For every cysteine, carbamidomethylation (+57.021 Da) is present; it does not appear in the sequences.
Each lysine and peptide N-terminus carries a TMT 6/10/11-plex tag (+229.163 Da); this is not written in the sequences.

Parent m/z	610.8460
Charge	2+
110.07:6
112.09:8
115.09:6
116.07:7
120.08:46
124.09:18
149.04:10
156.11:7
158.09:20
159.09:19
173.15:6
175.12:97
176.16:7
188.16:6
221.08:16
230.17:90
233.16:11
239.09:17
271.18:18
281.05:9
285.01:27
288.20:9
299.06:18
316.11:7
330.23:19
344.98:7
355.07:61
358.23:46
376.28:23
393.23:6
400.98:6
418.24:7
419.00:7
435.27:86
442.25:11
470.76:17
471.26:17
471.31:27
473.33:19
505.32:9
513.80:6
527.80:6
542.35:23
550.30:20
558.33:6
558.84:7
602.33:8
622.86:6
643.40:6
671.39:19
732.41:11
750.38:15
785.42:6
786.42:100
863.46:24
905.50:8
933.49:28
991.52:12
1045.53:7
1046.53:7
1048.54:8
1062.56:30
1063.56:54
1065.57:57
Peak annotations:
112.09,Imm-R-NH3
120.08,Imm-F
158.09,y1-NH3
175.12,y1
230.17,intact tag
271.18,y2-NH3
288.20,y2
316.11,int. AED
330.23,a1
358.23,b1
418.24,y3-NH3
435.27,y3
471.31,b2
542.35,b3
550.30,y4
602.33,parent-NH3^2
643.40,a4
671.39,b4
750.38,y6
786.42,b5
863.46,y7
905.50,a6
933.49,b6
Top hit: QLAEDFLR
How sure: 99%
Modified residues: only the fixed ones
Molecular formula: C52[13C]4H90N13[15N]O16
Theoretical neutral mass: 1219.6764 Da
Mass error: +0.9 ppm
Explained intensity: 55%
Bond coverage: 7 of 7
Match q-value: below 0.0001
Protein match: RNA helicase (Ddx17, A6HSS3)
Order not shown by the fragments: none

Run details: The sample was sourced from Rattus norvegicus. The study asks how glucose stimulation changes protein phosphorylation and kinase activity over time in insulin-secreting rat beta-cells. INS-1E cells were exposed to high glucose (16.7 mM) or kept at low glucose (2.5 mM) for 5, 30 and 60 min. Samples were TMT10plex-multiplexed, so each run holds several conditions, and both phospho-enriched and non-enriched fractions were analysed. Conditions of this sample: strain: INS-1E; material: cell lysate; medium: Krebs-Ringer bicarbonate HEPES buffer; multiplexed conditions: high glucose 16.7 mM and low glucose 2.5 mM at 5, 30 and 60 min. The digesting enzyme was trypsin. Mass spectrometer: LTQ Orbitrap Elite.